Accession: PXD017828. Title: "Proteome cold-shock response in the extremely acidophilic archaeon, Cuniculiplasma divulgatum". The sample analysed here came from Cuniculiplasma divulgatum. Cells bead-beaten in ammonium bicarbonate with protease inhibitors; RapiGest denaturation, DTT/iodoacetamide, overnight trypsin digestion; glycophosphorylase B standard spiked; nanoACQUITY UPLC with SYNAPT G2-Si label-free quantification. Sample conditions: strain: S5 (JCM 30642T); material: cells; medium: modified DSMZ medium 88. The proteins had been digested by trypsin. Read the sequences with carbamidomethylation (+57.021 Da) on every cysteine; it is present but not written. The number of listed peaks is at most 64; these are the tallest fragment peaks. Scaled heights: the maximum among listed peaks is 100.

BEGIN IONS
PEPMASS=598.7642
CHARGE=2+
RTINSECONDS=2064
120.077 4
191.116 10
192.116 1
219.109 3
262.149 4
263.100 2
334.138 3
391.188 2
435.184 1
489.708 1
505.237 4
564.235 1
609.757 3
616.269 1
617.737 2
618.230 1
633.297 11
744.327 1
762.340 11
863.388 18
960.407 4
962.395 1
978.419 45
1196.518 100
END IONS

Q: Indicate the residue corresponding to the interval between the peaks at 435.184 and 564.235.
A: They sit 129.051 apart, and that matches glutamate (E) (residue mass 129.043).

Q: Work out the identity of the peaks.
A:
- 1196.518: precursor
- 978.419: y8
- 863.388: y7
- 633.297: y5
- 762.340: y6
- 191.116: a2
- 505.237: y4
- 960.407: y8-18
- 262.149: y2
- 219.109: b2
- 334.138: b3
- 391.188: y3
- 564.235: b5
- 435.184: b4
- 489.708: y8^2
- 616.269: y5-17
- 744.327: y6-18

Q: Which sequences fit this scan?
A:
1. AFDTEQNESR: high

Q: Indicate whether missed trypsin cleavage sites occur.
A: No.

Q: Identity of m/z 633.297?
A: The peak at m/z 633.297 is assigned to y5, which represents the last 5 residues (QNESR), charge 1+.

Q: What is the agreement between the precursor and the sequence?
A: theoretical_mz=598.7625; error=+2.8 ppm.

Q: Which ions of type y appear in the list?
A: y2, y3, y4, y5, y6, y7 and y8.